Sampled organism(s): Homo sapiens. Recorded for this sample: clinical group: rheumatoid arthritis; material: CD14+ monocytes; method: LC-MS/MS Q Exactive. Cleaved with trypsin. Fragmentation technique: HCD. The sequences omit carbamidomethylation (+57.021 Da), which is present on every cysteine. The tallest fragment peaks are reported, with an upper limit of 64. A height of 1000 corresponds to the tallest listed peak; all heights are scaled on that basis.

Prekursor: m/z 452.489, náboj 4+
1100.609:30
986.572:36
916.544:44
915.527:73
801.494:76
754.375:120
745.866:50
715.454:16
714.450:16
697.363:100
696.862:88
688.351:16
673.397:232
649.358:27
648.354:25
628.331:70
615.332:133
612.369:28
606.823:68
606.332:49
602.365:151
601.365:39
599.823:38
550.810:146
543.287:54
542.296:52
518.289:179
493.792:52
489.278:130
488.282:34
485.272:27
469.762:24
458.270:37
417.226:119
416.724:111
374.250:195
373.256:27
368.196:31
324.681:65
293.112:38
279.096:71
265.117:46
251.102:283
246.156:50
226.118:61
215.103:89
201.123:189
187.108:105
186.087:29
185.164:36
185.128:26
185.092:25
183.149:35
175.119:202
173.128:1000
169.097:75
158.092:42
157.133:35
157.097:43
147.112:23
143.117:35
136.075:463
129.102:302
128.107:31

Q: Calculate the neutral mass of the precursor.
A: 1805.927 Da, obtained as 4 × (m/z − 1.00728).

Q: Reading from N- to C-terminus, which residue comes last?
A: R, that is, arginine.

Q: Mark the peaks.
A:
175.12	y1 +R
246.16	y2 +A
374.25	y3 +K
489.28	y4 +D
602.37	y5 +L
673.40	y6 +A
801.49	y7 +K
915.53	y8 +N
458.27	y8(2+)
986.57	y9 +A
493.79	y9(2+)
1100.61	y10 +N
550.81	y10(2+)
615.33	y11(2+) +E
696.86	y12(2+) +Y
754.38	y13(2+) +D
201.12	b2 +SL
158.09	y1-NH3
485.27	y9-NH3(2+)
542.30	y10-NH3(2+)
606.33	y11-H2O(2+)
606.82	y11-NH3(2+)
688.35	y12-NH3(2+)
745.87	y13-NH3(2+)
173.13	a2
157.13	internal AL-CO
185.13	internal AL
186.09	internal NA
187.11	internal VD-CO
215.10	internal VD
251.10	internal DY-CO
265.12	internal YE-CO
279.10	internal DY
293.11	internal YE
136.08	Imm-Y
697.36	y12(2+) isotope

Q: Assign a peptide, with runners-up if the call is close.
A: SLVDYENANKALDKAR (secure, 99%)

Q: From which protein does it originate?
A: Sorting nexin-6 (SNX6, Q9UNH7), residues 316 to 331.

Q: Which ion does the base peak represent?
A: The signal at m/z 173.128 is annotated a2: the first 2 residues (SL), charge 1+, minus CO.

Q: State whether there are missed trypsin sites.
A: 2 missed: after K10 and K14.